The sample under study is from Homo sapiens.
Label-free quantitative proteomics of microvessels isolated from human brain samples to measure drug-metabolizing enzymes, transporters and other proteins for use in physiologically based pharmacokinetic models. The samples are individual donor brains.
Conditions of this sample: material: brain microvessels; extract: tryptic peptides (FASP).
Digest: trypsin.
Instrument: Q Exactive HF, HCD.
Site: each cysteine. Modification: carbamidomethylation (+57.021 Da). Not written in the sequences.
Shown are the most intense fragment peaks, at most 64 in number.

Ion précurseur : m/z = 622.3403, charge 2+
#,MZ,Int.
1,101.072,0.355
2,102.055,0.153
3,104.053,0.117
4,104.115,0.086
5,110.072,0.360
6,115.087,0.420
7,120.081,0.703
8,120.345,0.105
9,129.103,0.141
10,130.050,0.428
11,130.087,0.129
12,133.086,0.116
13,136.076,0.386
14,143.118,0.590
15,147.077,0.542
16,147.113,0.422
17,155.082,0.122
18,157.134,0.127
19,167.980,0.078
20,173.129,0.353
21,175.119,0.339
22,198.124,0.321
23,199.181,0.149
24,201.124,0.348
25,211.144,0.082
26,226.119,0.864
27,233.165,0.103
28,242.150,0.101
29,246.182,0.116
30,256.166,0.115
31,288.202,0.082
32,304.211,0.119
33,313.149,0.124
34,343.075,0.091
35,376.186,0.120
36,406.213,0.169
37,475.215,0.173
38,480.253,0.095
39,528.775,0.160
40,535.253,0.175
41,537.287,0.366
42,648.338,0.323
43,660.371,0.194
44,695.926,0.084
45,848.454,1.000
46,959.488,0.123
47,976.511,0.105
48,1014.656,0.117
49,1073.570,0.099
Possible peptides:
#1 GIPQSIIECVK 99%
Chemical formula: C54H94N14O17S
Monoisotopic mass: 1242.6642 Da
Precursor mass error: +1.5 ppm
Cleavages seen: 8 of 10
Protein: Poly(rC)-binding protein 2 (PCBP2, Q15366)
Position in protein: 150-160
Observed mass: 1242.666 Da
Fragment annotation: {"y1": 147.113, "y2": 246.182, "y3": 406.213, "y4": 535.253, "y5": 648.338, "y7": 848.454, "y8": 976.511, "y9": 1073.570, "y9²⁺": 537.287, "y1-H2O": 129.103, "y1-NH3": 130.087, "y8-NH3": 959.488, "y8-NH3²⁺": 480.253, "y9-NH3²⁺": 528.775, "a2": 143.118, "PQS internal": 313.149, "Q immonium": 101.072, "E immonium": 102.055}